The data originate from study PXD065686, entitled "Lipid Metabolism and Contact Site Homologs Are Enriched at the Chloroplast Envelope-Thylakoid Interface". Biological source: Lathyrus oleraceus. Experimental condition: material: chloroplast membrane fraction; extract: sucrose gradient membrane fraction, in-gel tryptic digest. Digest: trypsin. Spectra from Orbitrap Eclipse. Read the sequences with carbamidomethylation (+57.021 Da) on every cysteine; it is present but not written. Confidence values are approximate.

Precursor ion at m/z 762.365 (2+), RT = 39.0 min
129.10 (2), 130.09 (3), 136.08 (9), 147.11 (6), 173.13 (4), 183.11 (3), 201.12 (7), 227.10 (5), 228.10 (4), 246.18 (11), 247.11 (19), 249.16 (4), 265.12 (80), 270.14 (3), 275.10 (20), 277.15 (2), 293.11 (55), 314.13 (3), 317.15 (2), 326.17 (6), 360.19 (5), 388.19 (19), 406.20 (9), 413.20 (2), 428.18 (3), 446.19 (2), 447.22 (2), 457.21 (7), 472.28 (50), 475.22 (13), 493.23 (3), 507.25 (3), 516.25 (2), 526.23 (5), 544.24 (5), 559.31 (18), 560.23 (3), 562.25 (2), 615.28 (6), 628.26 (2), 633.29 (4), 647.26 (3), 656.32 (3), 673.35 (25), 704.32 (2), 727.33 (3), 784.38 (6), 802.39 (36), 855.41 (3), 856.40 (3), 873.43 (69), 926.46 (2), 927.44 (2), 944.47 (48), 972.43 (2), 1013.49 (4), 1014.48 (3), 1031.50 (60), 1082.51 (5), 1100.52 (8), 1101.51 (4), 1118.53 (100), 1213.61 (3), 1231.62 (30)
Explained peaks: 147.11 is y1 +K | 246.18 is y2 +V | 472.28 is y4 +PE | 559.31 is y5 +S | 673.35 is y6 +N | 802.39 is y7 +E | 873.43 is y8 +A | 944.47 is y9 +A | 1031.50 is y10 +S | 516.25 is y10^2 | 1118.53 is y11 +S | 1231.62 is y12 +L | 293.11 is b2 +EY | 406.20 is b3 +L | 493.23 is b4 +S | 129.10 is y1-H2O | 130.09 is y1-NH3 | 656.32 is y6-NH3 | 784.38 is y7-H2O | 855.41 is y8-H2O | 856.40 is y8-NH3 | 926.46 is y9-H2O | 927.44 is y9-NH3 | 1013.49 is y10-H2O | 1014.48 is y10-NH3 | 507.25 is y10-H2O^2 | 1100.52 is y11-H2O | 1101.51 is y11-NH3 | 1213.61 is y12-H2O | 275.10 is b2-H2O | 388.19 is b3-H2O | 475.22 is b4-H2O | 562.25 is b5-H2O | 633.29 is b6-H2O | 704.32 is b7-H2O | 265.12 is a2 | 173.13 is internal LS-CO | 183.11 is internal LS-H2O | 201.12 is internal LS | 227.10 is internal PE | 249.16 is internal YL-CO | 277.15 is internal YL | 314.13 is internal SPE | 317.15 is internal SSAA | 326.17 is internal PEV | 413.20 is internal SPEV | 428.18 is internal ENSP | 136.08 is Y immonium
Interpretation: EYLSSAAENSPEVK
P(correct): 99%
Modifications: none
Elemental formula: C65H102N16O26
Theoretical neutral mass: 1522.7151 Da
Explained intensity: 91%
Cleavages seen: 11 of 13
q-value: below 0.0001
Taxon: Pisum sativum
Precursor neutral mass: 1522.715 Da